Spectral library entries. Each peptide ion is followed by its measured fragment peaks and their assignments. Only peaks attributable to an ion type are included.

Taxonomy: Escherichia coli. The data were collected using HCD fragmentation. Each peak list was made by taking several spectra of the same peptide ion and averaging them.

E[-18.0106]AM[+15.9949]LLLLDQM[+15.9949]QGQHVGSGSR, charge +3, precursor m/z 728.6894
104.053 | 40% [imm. M]
110.072 | 52% [imm. H]
175.119 | 73% [y(1)]
445.211 | 43% [y(5)-H2O]
463.224 | 99% [y(5)]
562.295 | 37% [y(6)]
635.779 | 34% [y(12)-NH3^2]
644.294 | 31% [y(12)^2]
669.810 | 28% [y(13)-CH4SO^2]
699.352 | 48% [y(7)]
701.810 | 81% [y(13)^2]
726.351 | 43% [y(14)-CH4SO^2]
758.350 | 100% [y(14)^2]
782.893 | 31% [y(15)-CH4SO^2]
814.893 | 96% [y(15)^2]
871.425 | 63% [y(16)^2]
884.432 | 41% [y(9)]
Match probability: 0.99

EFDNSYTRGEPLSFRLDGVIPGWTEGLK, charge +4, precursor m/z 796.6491
227.103 | 12% [int(EP)]
230.078 | 5% [int(DN)]
249.124 | 30% [a(2)]
259.108 | 15% [b(2)-H2O]
260.197 | 3% [y(2)]
317.219 | 14% [y(3)]
374.135 | 6% [b(3)-H2O]
444.235 | 58% [y(8)^2]
446.262 | 7% [y(4)]
547.311 | 12% [y(5)]
575.208 | 8% [b(5)-H2O]
733.390 | 12% [y(6)]
790.411 | 26% [y(7)]
810.106 | 7% [y(22)^3]
864.466 | 13% [y(23)^3]
869.448 | 5% [y(8)-H2O]
887.464 | 100% [y(8)]
893.476 | 16% [y(24)^3]
931.490 | 15% [y(25)^3]
969.827 | 27% [y(26)^3]
993.049 | 26% [y(18)^2]
1000.545 | 5% [y(9)]
1005.477 | 8% [b(17)-H2O^2]
1014.483 | 5% [b(17)^2]
1033.984 | 14% [b(18)-H2O^2]
1042.989 | 6% [b(18)^2]
1083.520 | 28% [b(19)-H2O^2]
1092.529 | 16% [b(19)^2]
1140.066 | 11% [b(20)-H2O^2]
1156.639 | 7% [y(11)]
1181.491 | 13% [b(10)-H2O]
Match probability: 0.99

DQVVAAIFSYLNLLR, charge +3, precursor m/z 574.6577
120.081 | 100% [imm. F]
136.075 | 41% [imm. Y]
175.119 | 24% [y(1)]
227.066 | 9% [b(2)-NH3]
242.150 | 10% [int(VAA)]
244.093 | 41% [b(2)]
288.204 | 9% [y(2)]
343.161 | 19% [b(3)]
515.331 | 36% [y(4)]
584.302 | 19% [b(6)]
628.413 | 41% [y(5)]
791.477 | 24% [y(6)]
878.508 | 40% [y(7)]
1025.576 | 21% [y(8)]
Match probability: 0.99